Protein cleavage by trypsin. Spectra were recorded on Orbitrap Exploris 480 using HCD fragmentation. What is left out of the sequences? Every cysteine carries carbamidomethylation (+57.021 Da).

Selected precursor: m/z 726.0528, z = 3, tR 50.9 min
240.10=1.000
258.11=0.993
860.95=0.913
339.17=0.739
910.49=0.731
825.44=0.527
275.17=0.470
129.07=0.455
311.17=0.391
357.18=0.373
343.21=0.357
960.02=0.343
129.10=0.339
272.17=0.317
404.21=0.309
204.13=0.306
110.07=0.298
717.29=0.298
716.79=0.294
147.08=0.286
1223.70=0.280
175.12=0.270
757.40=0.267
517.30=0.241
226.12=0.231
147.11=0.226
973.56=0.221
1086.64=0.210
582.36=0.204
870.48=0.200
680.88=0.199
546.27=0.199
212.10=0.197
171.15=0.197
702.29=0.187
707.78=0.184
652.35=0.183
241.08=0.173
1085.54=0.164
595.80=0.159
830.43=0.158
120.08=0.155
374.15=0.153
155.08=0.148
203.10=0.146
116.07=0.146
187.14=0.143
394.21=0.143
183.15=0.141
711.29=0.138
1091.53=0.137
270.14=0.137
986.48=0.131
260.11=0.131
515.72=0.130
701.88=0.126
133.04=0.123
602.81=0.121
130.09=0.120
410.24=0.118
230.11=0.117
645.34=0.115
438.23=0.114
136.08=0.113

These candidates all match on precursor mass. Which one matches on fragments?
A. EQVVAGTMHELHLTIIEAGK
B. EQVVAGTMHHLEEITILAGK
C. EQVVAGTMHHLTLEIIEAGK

C, sequence EQVVAGTMHHLTLEIIEAGK.

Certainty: 99%
Ion assignments:
y1: 147.11
y2: 204.13
y3: 275.17
y4: 404.21
y5: 517.30
y9: 973.56
y10: 1086.64
y11: 1223.70
y12^2: 680.88
y15^2: 825.44
y16^2: 860.95
y17^2: 910.49
y18^2: 960.02
b2: 258.11
b3: 357.18
b15^2: 830.43
y1-H2O: 129.10
y1-NH3: 130.09
b2-H2O: 240.10
b2-NH3: 241.08
b3-H2O: 339.17
b4-H2O: 438.23
a2: 230.11
internal-AG: 129.07
imm. H: 110.07